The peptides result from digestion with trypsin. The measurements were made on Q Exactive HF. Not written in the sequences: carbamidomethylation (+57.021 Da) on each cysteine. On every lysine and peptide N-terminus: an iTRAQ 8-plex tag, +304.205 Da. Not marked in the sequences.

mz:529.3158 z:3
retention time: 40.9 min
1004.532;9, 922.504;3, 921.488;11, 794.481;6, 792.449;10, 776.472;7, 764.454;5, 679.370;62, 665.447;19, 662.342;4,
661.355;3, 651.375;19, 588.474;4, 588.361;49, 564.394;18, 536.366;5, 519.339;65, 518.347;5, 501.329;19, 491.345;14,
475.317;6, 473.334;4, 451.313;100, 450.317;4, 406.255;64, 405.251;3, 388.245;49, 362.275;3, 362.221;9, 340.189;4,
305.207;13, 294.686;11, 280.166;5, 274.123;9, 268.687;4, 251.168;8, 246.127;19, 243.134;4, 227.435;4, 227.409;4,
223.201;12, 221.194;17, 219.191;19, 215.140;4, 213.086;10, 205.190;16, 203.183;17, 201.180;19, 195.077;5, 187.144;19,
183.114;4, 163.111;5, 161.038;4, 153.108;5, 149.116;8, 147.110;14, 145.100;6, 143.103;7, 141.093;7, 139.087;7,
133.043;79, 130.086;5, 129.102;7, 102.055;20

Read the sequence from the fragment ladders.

The uncharged mass of the precursor at m/z 529.3158 (3+) is 1584.926 Da.

The y series is read from the C-terminus and starts from water plus a proton (19.018):
y1 451.313: +432.295 = K(+304.21)
y2 564.394: +113.081 = L/I
y3 665.447: +101.053 = T
y4 794.481: +129.034 = E
Delta mass, final y ion to intact peptide (MH+): 791.45 = a gap of unknown composition

b series (read from the N-terminus; start 1.007, a proton):
b1 406.255: +405.248 = T with the terminal +304.21
b2 519.339: +113.084 = L/I
b3 679.370: +160.031 = C(+57.02)
b4 792.449: +113.079 = L/I
b5 921.488: +129.039 = E
Subtracting water and the last b ion from MH+: 646.43 = a gap of unknown composition

We match the spectrum to TICIETIK, calculated mass 1584.937 Da. The masses do not tell L from I, so that choice is not read from the ladders.

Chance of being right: 99%
Fragment matches:
* 102.055 = imm(E)
* 133.043 = imm(C(cam))
* 305.207 = intact tag
* 406.255 = b1
* 451.313 = y1
* 491.345 = a2
* 501.329 = b2-H2O
* 519.339 = b2
* 564.394 = y2
* 651.375 = a3
* 661.355 = b3-H2O
* 665.447 = y3
* 679.370 = b3
* 764.454 = a4
* 776.472 = y4-H2O
* 792.449 = b4
* 794.481 = y4
* 921.488 = b5
* 1004.532 = b6-H2O